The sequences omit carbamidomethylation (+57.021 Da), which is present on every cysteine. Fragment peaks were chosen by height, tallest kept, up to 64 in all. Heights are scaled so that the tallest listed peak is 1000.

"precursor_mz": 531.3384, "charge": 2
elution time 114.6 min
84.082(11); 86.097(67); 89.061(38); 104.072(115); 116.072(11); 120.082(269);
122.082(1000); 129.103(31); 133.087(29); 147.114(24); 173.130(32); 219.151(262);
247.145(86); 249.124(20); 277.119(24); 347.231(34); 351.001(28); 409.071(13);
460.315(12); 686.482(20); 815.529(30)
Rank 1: VFELILSLK (confident, 99%)
Precursor mass error: +8.5 ppm; Share of listed intensity explained: 39%; Cleavages seen: 5 of 8; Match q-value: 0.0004; Stretches of unproven order: V1-F2, S7-L8
Assignments: 84.082 (immonium K-17), 86.097 (immonium L/I), 120.082 (immonium F), 129.103 (y1-18), 147.114 (y1), 219.151 (a2), 247.145 (b2), 347.231 (y3), 460.315 (y4), 686.482 (y6), 815.529 (y7)

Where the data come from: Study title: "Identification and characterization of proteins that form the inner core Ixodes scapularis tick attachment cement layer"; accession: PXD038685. The study covers Ixodes scapularis and Oryctolagus cuniculus. The study identifies proteins forming the inner core layer of Ixodes scapularis attachment cement, aiming to find targets whose disruption would prevent tick feeding. Cement was isolated by laser-capture microdissection from cryosections of rabbit skin biopsies at sites where adult female ticks had been attached for 6 h or 24 h, and proteins were identified by LC-MS/MS, with unfed tick mouthparts used for comparison. Recorded for this sample: extract: urea protein extract, trypsin digest. Digestion protease: trypsin. Measured on Q Exactive HF.